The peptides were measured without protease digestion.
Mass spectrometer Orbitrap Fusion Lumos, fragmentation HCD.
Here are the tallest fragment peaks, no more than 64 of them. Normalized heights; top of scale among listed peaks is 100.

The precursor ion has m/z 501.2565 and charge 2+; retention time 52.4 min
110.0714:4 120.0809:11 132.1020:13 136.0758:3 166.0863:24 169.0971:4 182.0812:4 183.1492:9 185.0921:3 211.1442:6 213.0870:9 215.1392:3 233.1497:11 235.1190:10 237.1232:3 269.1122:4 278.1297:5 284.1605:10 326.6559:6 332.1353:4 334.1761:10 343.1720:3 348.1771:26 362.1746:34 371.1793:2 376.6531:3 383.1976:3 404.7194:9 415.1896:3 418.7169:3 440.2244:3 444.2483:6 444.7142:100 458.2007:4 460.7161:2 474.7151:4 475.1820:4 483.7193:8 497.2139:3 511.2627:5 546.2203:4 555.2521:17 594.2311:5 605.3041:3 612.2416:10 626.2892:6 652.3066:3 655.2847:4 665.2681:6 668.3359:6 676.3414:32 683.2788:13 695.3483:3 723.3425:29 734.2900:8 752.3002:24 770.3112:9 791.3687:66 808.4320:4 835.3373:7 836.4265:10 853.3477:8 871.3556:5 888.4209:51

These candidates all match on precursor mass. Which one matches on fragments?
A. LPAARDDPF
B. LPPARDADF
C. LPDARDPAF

(C)
Matched ions (b and y): 7 for A, 7 for B and 13 for C.

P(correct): 99%
Peak labels:
ion	m/z
imm(F)	120.0809
y1	166.0863
internal-PA	169.0971
a2	183.1492
internal-PD-28	185.0921
b2	211.1442
internal-PD	213.0870
y2	237.1232
y3	334.1761
internal-DAR	343.1720
b7^2	383.1976
b8^2	418.7169
internal-PDAR	440.2244
y8^2	444.7142
internal-DARD	458.2007
internal-PDARD	555.2521
y5	605.3041
internal-PDARDP	652.3066
b6	668.3359
y6	676.3414
y7	791.3687
a8	808.4320
b8	836.4265
y8	888.4209